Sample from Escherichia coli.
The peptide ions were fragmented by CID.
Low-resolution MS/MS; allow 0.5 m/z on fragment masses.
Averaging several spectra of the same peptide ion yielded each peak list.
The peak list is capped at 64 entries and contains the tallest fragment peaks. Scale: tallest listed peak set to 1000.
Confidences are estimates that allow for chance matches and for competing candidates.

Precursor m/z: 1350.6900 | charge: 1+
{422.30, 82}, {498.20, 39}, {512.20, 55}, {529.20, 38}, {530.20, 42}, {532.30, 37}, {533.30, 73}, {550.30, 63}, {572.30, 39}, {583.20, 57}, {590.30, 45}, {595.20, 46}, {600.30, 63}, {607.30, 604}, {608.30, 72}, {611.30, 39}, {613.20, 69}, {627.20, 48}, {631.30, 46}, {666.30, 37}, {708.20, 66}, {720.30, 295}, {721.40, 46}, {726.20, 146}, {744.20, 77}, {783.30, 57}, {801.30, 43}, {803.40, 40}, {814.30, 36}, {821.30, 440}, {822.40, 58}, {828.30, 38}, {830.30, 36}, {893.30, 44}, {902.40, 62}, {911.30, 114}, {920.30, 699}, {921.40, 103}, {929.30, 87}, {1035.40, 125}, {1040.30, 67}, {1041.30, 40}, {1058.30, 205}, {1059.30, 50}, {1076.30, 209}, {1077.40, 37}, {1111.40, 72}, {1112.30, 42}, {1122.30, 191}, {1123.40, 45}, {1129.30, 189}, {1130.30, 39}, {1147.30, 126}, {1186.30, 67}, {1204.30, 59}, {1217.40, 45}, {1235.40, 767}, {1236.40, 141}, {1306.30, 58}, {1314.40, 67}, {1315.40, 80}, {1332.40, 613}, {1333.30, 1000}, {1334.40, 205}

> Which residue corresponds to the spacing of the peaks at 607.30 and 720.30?
Gap 113.00: leucine or isoleucine (L/I), residue mass 113.08.

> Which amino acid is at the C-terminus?
Lysine, i.e. K.

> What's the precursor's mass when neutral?
1349.683 Da, the result of (m/z minus 1.00728) times 1.

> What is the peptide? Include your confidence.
{"DLSDVTLGQFAGK": "99%"}

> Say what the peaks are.
422.30 y4 | 607.30 y6 | 608.30 y6 13C | 720.30 y7 | 721.40 y7 13C | 726.20 b7-H2O | 821.30 y8 | 822.40 y8 13C | 911.30 b9-H2O | 920.30 y9 | 921.40 y9 13C | 929.30 b9 | 1035.40 y10 | 1058.30 b10-H2O | 1059.30 b10-H2O 13C | 1076.30 b10 | 1077.40 b10 13C | 1122.30 y11 | 1123.40 y11 13C | 1129.30 b11-H2O | 1130.30 b11-H2O 13C | 1147.30 b11 | 1235.40 y12 | 1236.40 y12 13C | 1332.40 p-H2O

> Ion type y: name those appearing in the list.
y4, y6, y7, y8, y9, y10, y11 and y12.

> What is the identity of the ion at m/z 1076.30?
The ion b10 accounts for m/z 1076.30: the first 10 residues (DLSDVTLGQF), charge 1+.

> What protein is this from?
Thiol peroxidase (tpx, P0A862), residues 34 to 46.

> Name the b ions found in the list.
b9, b10 and b11.